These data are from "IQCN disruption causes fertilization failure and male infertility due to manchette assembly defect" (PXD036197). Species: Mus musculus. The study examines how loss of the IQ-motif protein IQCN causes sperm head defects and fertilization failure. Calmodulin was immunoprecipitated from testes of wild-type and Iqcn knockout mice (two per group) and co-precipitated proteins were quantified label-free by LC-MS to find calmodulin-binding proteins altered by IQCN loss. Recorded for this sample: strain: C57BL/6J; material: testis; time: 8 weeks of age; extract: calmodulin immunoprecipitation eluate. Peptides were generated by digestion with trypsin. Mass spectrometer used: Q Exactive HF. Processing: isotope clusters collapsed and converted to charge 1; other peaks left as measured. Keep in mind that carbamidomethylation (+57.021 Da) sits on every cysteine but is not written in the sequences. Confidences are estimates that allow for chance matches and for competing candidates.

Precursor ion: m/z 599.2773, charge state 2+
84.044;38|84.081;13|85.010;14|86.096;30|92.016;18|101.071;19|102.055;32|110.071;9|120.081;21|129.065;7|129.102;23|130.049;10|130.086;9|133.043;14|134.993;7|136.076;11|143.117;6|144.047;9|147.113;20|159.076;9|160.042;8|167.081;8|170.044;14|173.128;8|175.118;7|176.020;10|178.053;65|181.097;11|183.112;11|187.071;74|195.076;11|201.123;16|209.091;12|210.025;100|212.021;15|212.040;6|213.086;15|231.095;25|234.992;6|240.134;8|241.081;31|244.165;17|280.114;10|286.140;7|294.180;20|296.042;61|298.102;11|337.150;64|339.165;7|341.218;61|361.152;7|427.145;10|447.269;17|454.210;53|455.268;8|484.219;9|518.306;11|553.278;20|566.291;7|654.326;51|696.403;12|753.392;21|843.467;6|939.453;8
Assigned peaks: 147.113 (y1 +K) | 294.180 (y2 +F) | 454.210 (y3 +C) | 553.278 (y4 +V) | 654.326 (y5 +T) | 753.392 (y6 +V) | 939.453 (y8 +GE) | 129.102 (y1-H2O) | 130.086 (y1-NH3) | 241.081 (b2-H2O) | 298.102 (b3-H2O) | 427.145 (b4-H2O) | 102.055 (a1) | 231.095 (a2) | 286.140 (internal-GEV) | 361.152 (internal-TVC) | 84.044 (immonium E-H2O) | 84.081 (immonium K-NH3) | 120.081 (immonium F) | 133.043 (immonium C(cam))
Sequence: EEGEVTVCFK
Match probability: 99%
Runners-up: none found
Mods: only the fixed ones
Theoretical neutral mass: 1196.5383 Da
Mass error: +1.4 ppm
Explained intensity: 34%
Cleavages seen: 7 of 9
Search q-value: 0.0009
From protein: Dynactin subunit 4 (Dctn4, Q8CBY8)
Location: 418-427
Precursor neutral mass: 1196.540 Da
Residues whose order the peaks leave open: G3-E4